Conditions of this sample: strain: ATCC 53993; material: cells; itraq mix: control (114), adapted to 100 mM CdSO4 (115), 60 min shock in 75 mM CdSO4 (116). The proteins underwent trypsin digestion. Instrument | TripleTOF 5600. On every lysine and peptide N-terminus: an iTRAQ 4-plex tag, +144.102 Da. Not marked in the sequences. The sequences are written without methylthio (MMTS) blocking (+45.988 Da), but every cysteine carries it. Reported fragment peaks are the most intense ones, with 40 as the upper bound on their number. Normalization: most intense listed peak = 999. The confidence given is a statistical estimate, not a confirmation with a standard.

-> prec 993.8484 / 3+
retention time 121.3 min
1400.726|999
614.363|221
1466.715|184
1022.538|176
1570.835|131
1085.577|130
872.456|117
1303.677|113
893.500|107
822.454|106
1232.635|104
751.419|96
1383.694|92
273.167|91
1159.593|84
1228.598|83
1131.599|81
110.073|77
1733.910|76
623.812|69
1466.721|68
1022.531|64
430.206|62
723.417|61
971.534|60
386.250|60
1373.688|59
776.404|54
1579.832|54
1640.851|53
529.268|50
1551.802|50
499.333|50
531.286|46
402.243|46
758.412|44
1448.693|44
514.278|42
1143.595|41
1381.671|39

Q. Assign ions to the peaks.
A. immonium H at 110.07, b1+ at 273.17, b2+ at 386.25, y3+ at 402.24, internal-PAFN at 430.21, b3+ at 499.33, y4+ at 531.29, b4+ at 614.36, b10++ at 623.81, b5+ at 751.42, y6+ at 758.41, b6+ at 822.45, y7+ at 872.46, b7+ at 893.50, y8+ at 971.53, b8+ at 1022.54, y9+ at 1085.58, a9+ at 1131.60, b9+ at 1159.59, b10-H2O+ at 1228.60, y10+ at 1232.64, y11+ at 1303.68, y12-NH3+ at 1383.69, y12+ at 1400.73, b12-H2O+ at 1448.69, b12+ at 1466.72, y14+ at 1570.84, y15+ at 1733.91

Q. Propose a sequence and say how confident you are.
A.
* QLLDHAAEHSYGIPAFNVNNLEQVR (confidence 0.99)

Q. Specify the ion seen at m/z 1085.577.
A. Ion: y9+. m/z: 1085.577. Corresponds to the last 9 residues (NVNNLEQVR), charge 1+.

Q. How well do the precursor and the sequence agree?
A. The calculated m/z comes out at 993.8446, for an error of +3.8 ppm.